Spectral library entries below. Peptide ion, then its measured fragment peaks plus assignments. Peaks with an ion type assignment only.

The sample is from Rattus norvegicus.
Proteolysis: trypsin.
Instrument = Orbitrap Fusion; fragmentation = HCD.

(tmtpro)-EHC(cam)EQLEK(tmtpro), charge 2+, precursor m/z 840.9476
298.097 14 internal HC(cam)
305.214 37 tag ion
406.262 31 a1
434.257 100 b1
451.320 78 y1
543.321 27 a2
555.198 13 internal HC(cam)EQ
571.316 57 b2
580.362 46 y2
624.322 16 y7 2+
693.447 39 y3
703.351 21 a3
731.347 30 b3
804.480 11 y4-NH3
821.505 22 y4
832.394 15 a4
860.389 54 b4
950.548 22 y5
960.453 16 a5
988.448 71 b5
1073.536 12 a6
1101.531 38 b6
1110.578 28 y6
1230.574 40 b7
1247.636 31 y7
Est. probability: 0.99

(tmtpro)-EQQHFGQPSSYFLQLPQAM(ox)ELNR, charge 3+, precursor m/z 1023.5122
175.119 14 y1
226.119 9 internal QP
305.214 16 tag ion
402.246 9 y3
414.220 46 b4 2+
434.257 18 b1
487.755 23 b5 2+
516.266 31 b6 2+
562.316 23 b2
571.779 12 b7-NH3 2+
580.294 91 b7 2+
662.379 9 a3
663.331 11 b9-H2O 2+
690.374 67 b3
706.847 25 b10-H2O 2+
715.854 14 b10 2+
788.379 30 b11-H2O 2+
797.383 9 b11 2+
799.437 18 a4
827.432 29 b4
870.919 25 b12 2+
910.474 100 y8-CH4SO
927.460 13 b13 2+
974.472 39 y8
1031.522 10 b6
1087.556 10 y9
1151.615 14 y10-CH4SO
1159.580 32 b7
1264.701 12 y11-CH4SO
Est. probability: 0.99

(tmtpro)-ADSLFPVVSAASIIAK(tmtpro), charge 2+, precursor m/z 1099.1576
169.134 9 internal PV-CO
197.128 11 internal PV
296.197 10 internal PVV
305.214 30 tag ion
348.256 13 a1
376.251 25 b1
451.320 70 y1
491.278 63 b2
522.357 58 y2
525.303 10 internal PVVSAA
550.315 7 a3
560.300 5 b3-H2O
578.310 56 b3
635.441 43 y3
663.399 37 a4
673.383 14 b4-H2O
691.394 77 b4
748.525 10 y4
810.468 24 a5
835.556 16 y5
838.462 100 b5
906.593 15 y6
977.628 7 y7
1034.583 23 b7
1064.663 11 y8
1065.665 12 y8 iso1
1133.651 10 b8
1163.730 6 y9
1359.851 12 y11
1360.854 20 y11 iso1
Est. probability: 0.99